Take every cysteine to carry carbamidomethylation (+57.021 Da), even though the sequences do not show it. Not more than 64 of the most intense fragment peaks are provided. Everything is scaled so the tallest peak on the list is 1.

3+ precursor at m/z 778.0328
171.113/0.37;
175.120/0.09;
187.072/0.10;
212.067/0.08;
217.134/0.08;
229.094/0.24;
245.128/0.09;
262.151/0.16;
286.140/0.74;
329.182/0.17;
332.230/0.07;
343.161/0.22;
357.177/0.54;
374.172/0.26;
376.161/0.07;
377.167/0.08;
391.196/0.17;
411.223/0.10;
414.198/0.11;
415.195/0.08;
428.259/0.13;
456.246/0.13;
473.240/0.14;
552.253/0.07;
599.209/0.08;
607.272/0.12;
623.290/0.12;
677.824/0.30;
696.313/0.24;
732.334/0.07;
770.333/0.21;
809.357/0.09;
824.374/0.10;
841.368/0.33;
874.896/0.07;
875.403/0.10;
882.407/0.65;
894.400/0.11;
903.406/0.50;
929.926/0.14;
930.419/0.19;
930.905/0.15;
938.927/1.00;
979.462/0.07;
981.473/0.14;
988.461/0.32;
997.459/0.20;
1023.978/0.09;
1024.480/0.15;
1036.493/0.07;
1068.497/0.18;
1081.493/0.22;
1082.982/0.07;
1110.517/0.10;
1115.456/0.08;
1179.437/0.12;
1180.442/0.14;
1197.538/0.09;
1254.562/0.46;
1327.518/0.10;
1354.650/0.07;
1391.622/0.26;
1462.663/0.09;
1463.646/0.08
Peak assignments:
mz,ion
171.11,b2
175.12,y1
187.07,int(DA)
262.15,y2
286.14,b3
329.18,a4
357.18,b4
374.17,y3-NH3
391.20,y3
456.25,b5
607.27,y5
696.31,y13++
770.33,y6
824.37,y16++
841.37,y7
874.90,y17++
875.40,y17++ iso1
894.40,y18-H2O++
903.41,y18++
929.93,y19-H2O++
930.42,y19-NH3++
938.93,y19++
988.46,y20++
997.46,y9
1023.98,y21++
1024.48,y21++ iso1
1068.50,y10
1081.49,y22++
1197.54,y11
1254.56,y12
1391.62,y13
1462.66,y14
Best hit: GIDAVAGTNAAHGEAGVAYTDESR
Conf.: secure
Modifications: none | Chemical formula: C96H150N30O38 | Calculated monoisotopic mass: 2331.0727 Da | Intensity explained: 66% | Bonds covered: 19 of 23 | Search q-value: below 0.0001 | From protein: transketolase (Esi_0002_0327, D7FQF5) | Residues the ladder does not order: G1-I2, N9-A10, G16-V17, T20-D21

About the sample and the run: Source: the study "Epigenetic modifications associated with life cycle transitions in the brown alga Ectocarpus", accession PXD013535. Sample origin: Ectocarpus siliculosus. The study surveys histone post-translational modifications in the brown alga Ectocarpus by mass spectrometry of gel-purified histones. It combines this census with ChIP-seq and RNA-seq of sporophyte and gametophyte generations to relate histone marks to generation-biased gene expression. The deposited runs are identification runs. The sample: strain: Ec32; material: histones from isolated nuclei; extract: acid-extracted histones, SDS-PAGE gel band, protease digest. Proteins were subjected to digestion with trypsin. Tandem mass spectra were obtained on Q Exactive HF-X by means of HCD fragmentation.